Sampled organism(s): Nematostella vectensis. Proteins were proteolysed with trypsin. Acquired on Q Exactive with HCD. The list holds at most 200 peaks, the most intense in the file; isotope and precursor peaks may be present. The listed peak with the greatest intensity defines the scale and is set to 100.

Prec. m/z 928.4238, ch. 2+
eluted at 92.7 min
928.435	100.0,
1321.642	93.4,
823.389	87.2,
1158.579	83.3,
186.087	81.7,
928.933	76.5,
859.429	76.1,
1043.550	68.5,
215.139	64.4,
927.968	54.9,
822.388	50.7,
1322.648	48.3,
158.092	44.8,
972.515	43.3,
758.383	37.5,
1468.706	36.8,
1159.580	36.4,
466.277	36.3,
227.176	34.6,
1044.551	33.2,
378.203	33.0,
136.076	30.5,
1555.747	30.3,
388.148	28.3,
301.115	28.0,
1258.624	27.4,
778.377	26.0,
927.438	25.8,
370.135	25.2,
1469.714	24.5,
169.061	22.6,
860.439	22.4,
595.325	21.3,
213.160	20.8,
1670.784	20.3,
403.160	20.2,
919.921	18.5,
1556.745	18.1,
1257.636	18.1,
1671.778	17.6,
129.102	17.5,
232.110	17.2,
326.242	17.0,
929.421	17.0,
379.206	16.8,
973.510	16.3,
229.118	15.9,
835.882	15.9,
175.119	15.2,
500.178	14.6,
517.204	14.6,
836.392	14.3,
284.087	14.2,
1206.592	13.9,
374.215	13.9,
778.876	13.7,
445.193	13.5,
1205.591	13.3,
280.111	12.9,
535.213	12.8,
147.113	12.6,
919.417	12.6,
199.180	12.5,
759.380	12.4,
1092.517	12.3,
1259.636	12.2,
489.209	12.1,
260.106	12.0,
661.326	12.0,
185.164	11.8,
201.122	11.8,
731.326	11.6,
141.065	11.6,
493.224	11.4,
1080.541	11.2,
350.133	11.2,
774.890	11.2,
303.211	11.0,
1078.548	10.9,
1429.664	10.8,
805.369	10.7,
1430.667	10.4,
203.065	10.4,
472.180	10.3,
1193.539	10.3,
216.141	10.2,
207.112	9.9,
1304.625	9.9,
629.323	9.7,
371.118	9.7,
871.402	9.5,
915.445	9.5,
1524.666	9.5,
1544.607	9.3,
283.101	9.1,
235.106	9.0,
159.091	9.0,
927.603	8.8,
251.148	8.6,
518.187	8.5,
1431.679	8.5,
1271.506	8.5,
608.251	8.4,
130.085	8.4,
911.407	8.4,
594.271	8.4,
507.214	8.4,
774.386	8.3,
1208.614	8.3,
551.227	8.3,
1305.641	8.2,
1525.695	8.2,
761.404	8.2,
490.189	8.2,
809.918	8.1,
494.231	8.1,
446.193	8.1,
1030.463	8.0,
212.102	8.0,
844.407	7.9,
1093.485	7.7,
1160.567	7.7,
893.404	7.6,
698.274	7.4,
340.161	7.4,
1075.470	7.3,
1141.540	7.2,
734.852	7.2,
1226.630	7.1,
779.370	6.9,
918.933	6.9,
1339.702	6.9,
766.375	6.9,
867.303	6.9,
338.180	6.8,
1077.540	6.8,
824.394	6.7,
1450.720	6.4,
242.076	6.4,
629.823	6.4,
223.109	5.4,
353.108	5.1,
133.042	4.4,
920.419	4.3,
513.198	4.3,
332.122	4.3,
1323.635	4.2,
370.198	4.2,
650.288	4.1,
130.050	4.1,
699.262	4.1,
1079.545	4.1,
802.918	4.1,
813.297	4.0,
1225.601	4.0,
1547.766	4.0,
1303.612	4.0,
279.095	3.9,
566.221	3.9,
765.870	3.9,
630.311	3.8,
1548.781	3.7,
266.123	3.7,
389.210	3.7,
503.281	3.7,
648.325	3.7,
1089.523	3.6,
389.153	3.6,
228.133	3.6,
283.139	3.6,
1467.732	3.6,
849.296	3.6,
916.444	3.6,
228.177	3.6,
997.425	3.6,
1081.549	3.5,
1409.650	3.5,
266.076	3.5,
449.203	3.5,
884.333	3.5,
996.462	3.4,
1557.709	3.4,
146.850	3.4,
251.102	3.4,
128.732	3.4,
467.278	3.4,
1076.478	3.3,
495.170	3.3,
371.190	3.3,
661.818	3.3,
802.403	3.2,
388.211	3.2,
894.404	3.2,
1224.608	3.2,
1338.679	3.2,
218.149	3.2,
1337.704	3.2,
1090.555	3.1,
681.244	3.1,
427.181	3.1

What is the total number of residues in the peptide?
The peptide is 15 residues long.

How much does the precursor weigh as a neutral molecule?
Computed: 1854.833 Da. Method: (m/z − 1.00728) × 2.

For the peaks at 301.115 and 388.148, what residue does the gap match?
The gap is 87.033, which matches serine (S), residue mass 87.032.

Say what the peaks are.
147.11 = y1 +K, 303.21 = y2 +R, 466.28 = y3 +Y, 595.33 = y4 +E, 758.38 = y5 +Y, 859.43 = y6 +T, 972.52 = y7 +L, 1043.55 = y8 +A, 1158.58 = y9 +D, 1321.64 = y10 +Y, 661.33 = y10²⁺, 1468.71 = y11 +F, 734.85 = y11²⁺, 1555.75 = y12 +S, 778.38 = y12²⁺, 1670.78 = y13 +D, 835.88 = y13²⁺, 871.40 = y14²⁺ +A, 186.09 = b2 +NA, 301.12 = b3 +D, 388.15 = b4 +S, 535.21 = b5 +F, 698.27 = b6 +Y, 813.30 = b7 +D, 884.33 = b8 +A, 997.43 = b9 +L, 129.10 = y1-H2O, 130.09 = y1-NH3, 1141.54 = y9-NH3, 1303.61 = y10-H2O, 1304.63 = y10-NH3, 1450.72 = y11-H2O, 169.06 = b2-NH3, 283.10 = b3-H2O, 284.09 = b3-NH3, 370.14 = b4-H2O, 371.12 = b4-NH3, 517.20 = b5-H2O, 518.19 = b5-NH3, 681.24 = b6-NH3, 867.30 = b8-NH3, 158.09 = a2, 919.42 = precursor-H2O²⁺, 919.92 = precursor-NH3²⁺, 203.07 = int(DS), 207.11 = int(SF-CO), 215.14 = int(LT), 235.11 = int(SF), 332.12 = int(DSF-H2O), 350.13 = int(DSF), 378.20 = int(LTY), 513.20 = int(DSFY), 136.08 = immonium Y, 216.14 = int(LT) iso1, 379.21 = int(LTY) iso1, 389.15 = b4 iso1, 467.28 = y3 iso1, 759.38 = y5 iso1, 778.88 = y12²⁺ iso1, 860.44 = y6 iso1, 920.42 = precursor-NH3²⁺ iso1, 973.51 = y7 iso1, 1044.55 = y8 iso1, 1159.58 = y9 iso1, 1322.65 = y10 iso1, 1469.71 = y11 iso1, 1556.75 = y12 iso1, 1671.78 = y13 iso1

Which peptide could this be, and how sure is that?
NADSFYDALTYEYRK [99%]

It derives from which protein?
Uncharacterized protein (NEMVEDRAFT_v1g175175, A7SWZ6), residues 247 to 261.

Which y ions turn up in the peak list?
y1, y2, y3, y4, y5, y6, y7, y8, y9, y10, y11, y12, y13 and y14.

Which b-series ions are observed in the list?
b2, b3, b4, b5, b6, b7, b8 and b9.